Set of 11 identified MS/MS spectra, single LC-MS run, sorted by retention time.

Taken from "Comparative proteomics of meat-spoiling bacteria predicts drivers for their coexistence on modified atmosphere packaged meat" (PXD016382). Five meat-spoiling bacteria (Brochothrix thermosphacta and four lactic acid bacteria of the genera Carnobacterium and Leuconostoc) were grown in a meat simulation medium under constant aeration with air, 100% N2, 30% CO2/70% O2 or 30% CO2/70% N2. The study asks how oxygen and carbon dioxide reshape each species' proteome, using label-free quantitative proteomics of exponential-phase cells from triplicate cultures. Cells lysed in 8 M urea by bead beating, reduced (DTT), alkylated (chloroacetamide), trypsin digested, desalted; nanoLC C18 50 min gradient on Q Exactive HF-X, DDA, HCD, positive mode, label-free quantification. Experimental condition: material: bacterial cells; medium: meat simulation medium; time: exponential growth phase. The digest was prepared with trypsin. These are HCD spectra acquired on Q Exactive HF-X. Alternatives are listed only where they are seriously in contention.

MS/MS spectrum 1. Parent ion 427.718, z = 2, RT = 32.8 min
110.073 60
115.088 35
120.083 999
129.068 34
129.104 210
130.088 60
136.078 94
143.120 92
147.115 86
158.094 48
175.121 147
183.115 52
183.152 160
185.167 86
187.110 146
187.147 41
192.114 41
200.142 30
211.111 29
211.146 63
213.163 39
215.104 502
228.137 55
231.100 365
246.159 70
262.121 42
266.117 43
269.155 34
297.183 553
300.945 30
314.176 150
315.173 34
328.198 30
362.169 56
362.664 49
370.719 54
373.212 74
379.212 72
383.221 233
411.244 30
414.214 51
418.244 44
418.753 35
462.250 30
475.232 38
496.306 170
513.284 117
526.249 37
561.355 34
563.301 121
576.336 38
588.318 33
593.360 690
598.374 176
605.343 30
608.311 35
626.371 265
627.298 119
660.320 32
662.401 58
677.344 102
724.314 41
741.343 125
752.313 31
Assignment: INTM[+15.9949]FGR [very high, 99%]
Calculated mass: 853.4116 Da; Bonds covered: 5 of 6
Matched peaks:
m/z 120.083: immonium F
m/z 158.094: y1-NH3
m/z 175.121: y1
m/z 200.142: a2
m/z 211.111: b2-NH3
m/z 228.137: b2
m/z 362.169: y6-H2O++
m/z 362.664: y6-NH3++
m/z 379.212: y3
m/z 462.250: y4-CH4SO
m/z 526.249: y4
m/z 563.301: y5-CH4SO
m/z 627.298: y5
m/z 677.344: y6-CH4SO
m/z 724.314: y6-NH3
m/z 741.343: y6
Probably mixed in: GGFPLHAR (2+), giving y2 246.159, b3 262.121, y3 383.221, y4 496.306, y5 593.360

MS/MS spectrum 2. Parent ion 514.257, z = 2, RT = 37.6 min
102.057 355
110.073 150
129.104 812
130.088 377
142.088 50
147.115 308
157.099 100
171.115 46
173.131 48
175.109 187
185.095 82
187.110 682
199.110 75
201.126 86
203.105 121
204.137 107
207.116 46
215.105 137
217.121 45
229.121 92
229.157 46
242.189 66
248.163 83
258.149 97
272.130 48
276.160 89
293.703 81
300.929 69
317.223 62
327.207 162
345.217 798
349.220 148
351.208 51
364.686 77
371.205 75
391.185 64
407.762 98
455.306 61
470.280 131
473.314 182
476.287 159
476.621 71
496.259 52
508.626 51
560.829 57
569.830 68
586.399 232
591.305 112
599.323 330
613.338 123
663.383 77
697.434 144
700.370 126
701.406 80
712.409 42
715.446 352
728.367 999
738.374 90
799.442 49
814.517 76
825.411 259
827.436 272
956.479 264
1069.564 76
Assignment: TTSFSIDEK [very high, 99%]
Calculated mass: 1026.4870 Da; Bonds covered: 6 of 8
Matched peaks:
m/z 102.057: immonium E
m/z 129.104: y1-H2O
m/z 130.088: y1-NH3
m/z 147.115: y1
m/z 175.109: a2
m/z 185.095: b2-H2O
m/z 203.105: b2
m/z 258.149: y2-H2O
m/z 272.130: b3-H2O
m/z 276.160: y2
m/z 391.185: y3
m/z 591.305: y5
m/z 738.374: y6
m/z 825.411: y7
Probably mixed in: DVRVEEVELKPTK (3+), giving b2 215.105, y2 248.163, y3 345.217, b3 371.205, b4 470.280, y4 473.314, y5 586.399, b5 599.323, y6 715.446, b6 728.367, y7 814.517, b7 827.436, b8 956.479, b9 1069.564

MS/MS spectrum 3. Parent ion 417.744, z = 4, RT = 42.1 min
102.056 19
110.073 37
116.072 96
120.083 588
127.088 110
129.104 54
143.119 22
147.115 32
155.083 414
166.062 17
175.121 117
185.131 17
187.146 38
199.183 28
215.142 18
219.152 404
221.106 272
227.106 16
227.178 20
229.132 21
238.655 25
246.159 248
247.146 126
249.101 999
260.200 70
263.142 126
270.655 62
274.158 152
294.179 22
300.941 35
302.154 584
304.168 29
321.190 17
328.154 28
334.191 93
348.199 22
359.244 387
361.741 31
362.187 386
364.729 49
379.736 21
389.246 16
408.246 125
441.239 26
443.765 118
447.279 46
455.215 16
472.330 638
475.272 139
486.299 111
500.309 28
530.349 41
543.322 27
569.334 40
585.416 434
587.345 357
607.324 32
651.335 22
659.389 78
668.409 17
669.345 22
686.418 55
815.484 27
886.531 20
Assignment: LM[+15.9949]HGLTLAGVELNRK [high, 90%]
Calculated mass: 1666.9189 Da; Bonds covered: 8 of 14
Matched peaks:
m/z 102.056: immonium E
m/z 110.073: immonium H
m/z 129.104: y1-H2O
m/z 147.115: y1
m/z 321.190: y5-H2O++
m/z 334.191: b3-CH4SO
m/z 379.736: y6++
m/z 408.246: y7++
m/z 443.765: y8++
m/z 455.215: b4
m/z 500.309: y9++
m/z 530.349: y4
m/z 651.335: b6-H2O
m/z 659.389: y5
m/z 669.345: b6
m/z 815.484: y7
m/z 886.531: y8

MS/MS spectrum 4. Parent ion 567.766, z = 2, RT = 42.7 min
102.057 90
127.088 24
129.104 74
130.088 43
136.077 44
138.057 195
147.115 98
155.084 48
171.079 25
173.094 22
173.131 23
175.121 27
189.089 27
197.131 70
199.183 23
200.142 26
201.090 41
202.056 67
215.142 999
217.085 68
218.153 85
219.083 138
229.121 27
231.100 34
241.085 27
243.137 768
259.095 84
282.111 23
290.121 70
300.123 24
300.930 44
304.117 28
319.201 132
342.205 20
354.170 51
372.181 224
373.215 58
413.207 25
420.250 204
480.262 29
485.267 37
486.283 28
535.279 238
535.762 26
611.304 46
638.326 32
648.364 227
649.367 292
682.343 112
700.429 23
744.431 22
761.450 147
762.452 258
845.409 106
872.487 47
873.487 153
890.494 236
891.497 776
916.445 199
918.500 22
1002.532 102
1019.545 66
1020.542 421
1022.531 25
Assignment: AM[+15.9949]AYAMFASR [high, 90%]
Calculated mass: 1133.4998 Da; Bonds covered: 6 of 9
Matched peaks:
m/z 136.077: immonium Y
m/z 155.084: b2-CH4SO
m/z 175.121: y1
m/z 219.083: b2
m/z 290.121: b3
m/z 480.262: y4
m/z 535.762: parent-CH4SO++
m/z 611.304: y5
m/z 682.343: y6
m/z 845.409: y7
m/z 916.445: y8
Probably mixed in: IEELLDTTAK (2+), giving y1 147.115, y2 218.153, b2 243.137, y3 319.201, b3 372.181, y4 420.250, b4 485.267, y5 535.279, y6 648.364, y7 761.450, y8 890.494, y9 1019.545

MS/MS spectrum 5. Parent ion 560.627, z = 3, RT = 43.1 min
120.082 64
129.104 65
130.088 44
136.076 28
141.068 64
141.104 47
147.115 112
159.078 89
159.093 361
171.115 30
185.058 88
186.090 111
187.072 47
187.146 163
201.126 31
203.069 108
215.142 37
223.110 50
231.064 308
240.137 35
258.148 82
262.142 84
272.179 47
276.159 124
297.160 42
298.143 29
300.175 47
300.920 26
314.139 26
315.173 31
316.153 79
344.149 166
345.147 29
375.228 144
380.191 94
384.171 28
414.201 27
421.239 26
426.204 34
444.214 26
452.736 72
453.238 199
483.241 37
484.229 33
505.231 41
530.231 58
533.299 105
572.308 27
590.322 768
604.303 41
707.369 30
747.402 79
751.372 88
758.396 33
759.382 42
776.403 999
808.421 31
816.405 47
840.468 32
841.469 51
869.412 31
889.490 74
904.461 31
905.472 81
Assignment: GENYRPVIFVNDEK [high, 90%]
Calculated mass: 1678.8315 Da; Bonds covered: 7 of 13
Matched peaks:
m/z 120.082: immonium F
m/z 129.104: y1-H2O
m/z 130.088: y1-NH3
m/z 136.076: immonium Y
m/z 147.115: y1
m/z 159.078: a2
m/z 187.072: b2
m/z 258.148: y2-H2O
m/z 276.159: y2
m/z 505.231: y4
m/z 604.303: y5
m/z 747.402: y12++
m/z 751.372: y6
m/z 816.405: b7
Probably mixed in: DDIWGGTVEK (2+), giving b2 231.064, b3 344.149, y3 375.228, b4 530.231, y5 533.299, y6 590.322, y7 776.403, y8 889.490

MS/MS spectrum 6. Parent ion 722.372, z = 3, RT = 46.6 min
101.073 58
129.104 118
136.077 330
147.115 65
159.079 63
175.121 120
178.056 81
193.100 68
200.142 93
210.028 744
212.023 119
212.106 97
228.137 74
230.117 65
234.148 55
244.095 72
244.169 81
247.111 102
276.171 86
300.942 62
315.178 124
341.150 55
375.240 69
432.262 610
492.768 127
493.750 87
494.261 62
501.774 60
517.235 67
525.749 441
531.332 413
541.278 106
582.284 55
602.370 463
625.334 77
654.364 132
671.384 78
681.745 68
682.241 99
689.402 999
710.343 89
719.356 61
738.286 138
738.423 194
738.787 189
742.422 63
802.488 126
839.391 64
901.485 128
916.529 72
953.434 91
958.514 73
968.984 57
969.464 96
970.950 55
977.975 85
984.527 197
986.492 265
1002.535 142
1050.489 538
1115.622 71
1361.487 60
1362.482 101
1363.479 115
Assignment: DGQKPVLYTLPNESEM[+15.9949]LSK [very high, 99%]
Calculated mass: 2164.0722 Da; Bonds covered: 10 of 18
Matched peaks:
m/z 101.073: immonium Q
m/z 129.104: y1-H2O
m/z 136.077: immonium Y
m/z 147.115: y1
m/z 234.148: y2
m/z 341.150: internal PNE
m/z 492.768: b9-H2O++
m/z 493.750: y9-CH4SO++
m/z 501.774: b9++
m/z 517.235: y9-NH3++
m/z 525.749: y9++
m/z 582.284: y10++
m/z 625.334: b6
m/z 710.343: y6
m/z 738.423: b7
m/z 839.391: y7
m/z 901.485: b8
m/z 953.434: y8
m/z 984.527: b9-H2O
m/z 986.492: y9-CH4SO
m/z 1002.535: b9
m/z 1050.489: y9
m/z 1115.622: b10

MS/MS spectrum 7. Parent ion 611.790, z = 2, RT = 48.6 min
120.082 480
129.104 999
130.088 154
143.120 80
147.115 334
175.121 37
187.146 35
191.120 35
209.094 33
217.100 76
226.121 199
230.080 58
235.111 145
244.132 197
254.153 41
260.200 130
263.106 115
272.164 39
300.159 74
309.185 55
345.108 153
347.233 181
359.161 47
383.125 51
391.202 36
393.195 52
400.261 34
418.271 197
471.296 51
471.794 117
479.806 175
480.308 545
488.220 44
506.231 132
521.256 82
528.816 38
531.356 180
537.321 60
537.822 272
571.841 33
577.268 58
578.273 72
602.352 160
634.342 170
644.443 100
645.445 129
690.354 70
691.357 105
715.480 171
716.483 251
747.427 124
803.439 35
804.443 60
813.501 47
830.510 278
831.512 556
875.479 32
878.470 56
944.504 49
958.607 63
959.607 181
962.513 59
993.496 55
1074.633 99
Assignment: DNDMLLQSMR [high, 90%]
Calculated mass: 1221.5482 Da; Bonds covered: 7 of 9
Matched peaks:
m/z 175.121: y1
m/z 230.080: b2
m/z 345.108: b3
m/z 393.195: y3
m/z 521.256: y4
m/z 634.342: y5
m/z 747.427: y6
m/z 878.470: y7
m/z 993.496: y8

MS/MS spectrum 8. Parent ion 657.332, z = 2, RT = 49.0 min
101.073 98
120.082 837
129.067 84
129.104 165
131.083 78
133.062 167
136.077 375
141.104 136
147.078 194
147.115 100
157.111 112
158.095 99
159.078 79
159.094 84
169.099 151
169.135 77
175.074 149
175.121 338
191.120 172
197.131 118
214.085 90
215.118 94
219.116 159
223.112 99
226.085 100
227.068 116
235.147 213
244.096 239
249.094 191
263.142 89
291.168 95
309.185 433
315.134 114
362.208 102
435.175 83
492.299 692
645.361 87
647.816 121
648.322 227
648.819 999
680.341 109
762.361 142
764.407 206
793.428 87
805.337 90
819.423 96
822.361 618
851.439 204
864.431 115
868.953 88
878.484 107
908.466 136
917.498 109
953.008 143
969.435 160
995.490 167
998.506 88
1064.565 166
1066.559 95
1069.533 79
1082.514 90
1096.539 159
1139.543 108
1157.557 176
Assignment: RGWSGYDFLGR [very high, 99%]
Calculated mass: 1312.6313 Da; Bonds covered: 5 of 10
Matched peaks:
m/z 120.082: immonium F
m/z 136.077: immonium Y
m/z 157.111: y1-H2O
m/z 158.095: y1-NH3
m/z 159.094: immonium W
m/z 175.121: y1
m/z 215.118: y2-NH3
m/z 492.299: y4
m/z 648.322: parent-H2O++
m/z 648.819: parent-NH3++
m/z 805.337: b7-NH3
m/z 822.361: b7
m/z 969.435: b8
m/z 1082.514: b9
m/z 1139.543: b10
m/z 1157.557: y10
Probably mixed in: FATSDLNDLYR (2+), giving b2 219.116, y5 680.341, y6 793.428, y8 995.490, y9 1096.539

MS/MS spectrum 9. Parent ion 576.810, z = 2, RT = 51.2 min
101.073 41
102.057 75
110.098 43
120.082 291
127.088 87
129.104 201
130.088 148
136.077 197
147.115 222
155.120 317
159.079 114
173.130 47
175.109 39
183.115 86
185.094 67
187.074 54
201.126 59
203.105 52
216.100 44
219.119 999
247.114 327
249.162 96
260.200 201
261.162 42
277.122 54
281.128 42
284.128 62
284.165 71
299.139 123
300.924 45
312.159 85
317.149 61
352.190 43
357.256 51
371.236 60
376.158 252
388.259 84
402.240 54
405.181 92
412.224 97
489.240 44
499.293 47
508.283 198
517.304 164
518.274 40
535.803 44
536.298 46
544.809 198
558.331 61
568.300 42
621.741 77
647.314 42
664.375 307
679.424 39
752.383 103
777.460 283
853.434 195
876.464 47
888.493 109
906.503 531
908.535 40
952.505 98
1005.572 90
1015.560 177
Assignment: M[+15.9949]VELFEQLK [very high, 99%]
Calculated mass: 1151.5896 Da; Bonds covered: 8 of 8
Matched peaks:
m/z 101.073: immonium Q
m/z 102.057: immonium E
m/z 120.082: immonium F
m/z 129.104: y1-H2O
m/z 130.088: y1-NH3
m/z 147.115: y1
m/z 183.115: b2-CH4SO
m/z 219.119: a2
m/z 247.114: b2
m/z 260.200: y2
m/z 261.162: internal LF
m/z 277.122: internal FE
m/z 312.159: b3-CH4SO
m/z 371.236: y3-NH3
m/z 376.158: b3
m/z 388.259: y3
m/z 405.181: internal FEQ
m/z 489.240: b4
m/z 499.293: y4-H2O
m/z 517.304: y4
m/z 544.809: parent-CH4SO++
m/z 568.300: parent-NH3++
m/z 664.375: y5
m/z 777.460: y6
m/z 888.493: y7-H2O
m/z 906.503: y7
m/z 1005.572: y8

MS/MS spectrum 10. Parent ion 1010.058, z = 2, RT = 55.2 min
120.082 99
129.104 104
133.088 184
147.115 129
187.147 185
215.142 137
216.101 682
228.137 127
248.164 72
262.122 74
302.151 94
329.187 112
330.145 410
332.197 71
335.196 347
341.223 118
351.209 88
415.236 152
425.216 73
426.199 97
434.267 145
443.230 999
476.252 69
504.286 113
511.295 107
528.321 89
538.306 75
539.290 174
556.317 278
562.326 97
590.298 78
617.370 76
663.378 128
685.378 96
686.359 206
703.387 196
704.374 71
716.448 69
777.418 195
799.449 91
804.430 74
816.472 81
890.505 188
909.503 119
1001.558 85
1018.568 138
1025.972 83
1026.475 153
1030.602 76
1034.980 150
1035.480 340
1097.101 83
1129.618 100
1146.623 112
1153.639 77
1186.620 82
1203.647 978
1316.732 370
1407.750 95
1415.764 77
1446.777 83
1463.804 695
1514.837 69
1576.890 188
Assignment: NTNLIFIGQQLNTQVSTK [very high, 99%]
Calculated mass: 2018.0797 Da; Bonds covered: 16 of 17
Matched peaks:
m/z 120.082: immonium F
m/z 129.104: y1-H2O
m/z 147.115: y1
m/z 216.101: b2
m/z 228.137: internal NL
m/z 248.164: y2
m/z 302.151: a3
m/z 329.187: internal TNL
m/z 330.145: b3
m/z 335.196: y3
m/z 341.223: internal NLI
m/z 415.236: a4
m/z 425.216: b4-H2O
m/z 426.199: b4-NH3
m/z 434.267: y4
m/z 443.230: b4
m/z 528.321: a5
m/z 538.306: b5-H2O
m/z 539.290: b5-NH3
m/z 556.317: b5
m/z 562.326: y5
m/z 663.378: y6
m/z 685.378: b6-H2O
m/z 686.359: b6-NH3
m/z 703.387: b6
m/z 777.418: y7
m/z 799.449: b7-NH3
m/z 816.472: b7
m/z 890.505: y8
m/z 1001.558: b9
m/z 1018.568: y9
m/z 1129.618: b10
m/z 1146.623: y10
m/z 1186.620: y11-NH3
m/z 1203.647: y11
m/z 1316.732: y12
m/z 1446.777: y13-NH3
m/z 1463.804: y13
m/z 1576.890: y14

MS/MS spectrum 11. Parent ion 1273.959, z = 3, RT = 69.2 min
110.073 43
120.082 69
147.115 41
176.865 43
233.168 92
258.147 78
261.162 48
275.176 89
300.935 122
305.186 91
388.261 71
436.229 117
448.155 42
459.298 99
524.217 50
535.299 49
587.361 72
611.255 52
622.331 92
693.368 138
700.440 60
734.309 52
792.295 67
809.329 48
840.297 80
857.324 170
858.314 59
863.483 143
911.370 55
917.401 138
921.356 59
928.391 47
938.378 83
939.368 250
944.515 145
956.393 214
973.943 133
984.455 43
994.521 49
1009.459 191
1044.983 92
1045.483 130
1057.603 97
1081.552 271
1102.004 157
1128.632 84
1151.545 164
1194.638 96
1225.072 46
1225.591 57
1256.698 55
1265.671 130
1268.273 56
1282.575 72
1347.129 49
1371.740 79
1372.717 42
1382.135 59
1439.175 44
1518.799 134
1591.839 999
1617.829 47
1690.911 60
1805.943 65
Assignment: FIENDDIHDYAAYHELAANVFDQAIEDIQAIQK [very high, 99%]
Calculated mass: 3818.8064 Da; Bonds covered: 20 of 32
Matched peaks:
m/z 110.073: immonium H
m/z 120.082: immonium F
m/z 147.115: y1
m/z 233.168: a2
m/z 258.147: y2-NH3
m/z 261.162: b2
m/z 275.176: y2
m/z 388.261: y3
m/z 459.298: y4
m/z 587.361: y5
m/z 700.440: y6
m/z 734.309: b6
m/z 917.401: b15++
m/z 944.515: y8
m/z 973.943: b16++
m/z 984.455: b8
m/z 1009.459: b17++
m/z 1044.983: b18++
m/z 1045.483: b18++ M+1
m/z 1057.603: y9
m/z 1102.004: b19++
m/z 1128.632: y10
m/z 1151.545: b20++
m/z 1225.072: b21++
m/z 1256.698: y11
m/z 1268.273: parent-NH3+++
m/z 1282.575: b22++
m/z 1371.740: y12
m/z 1382.135: b24++
m/z 1518.799: y13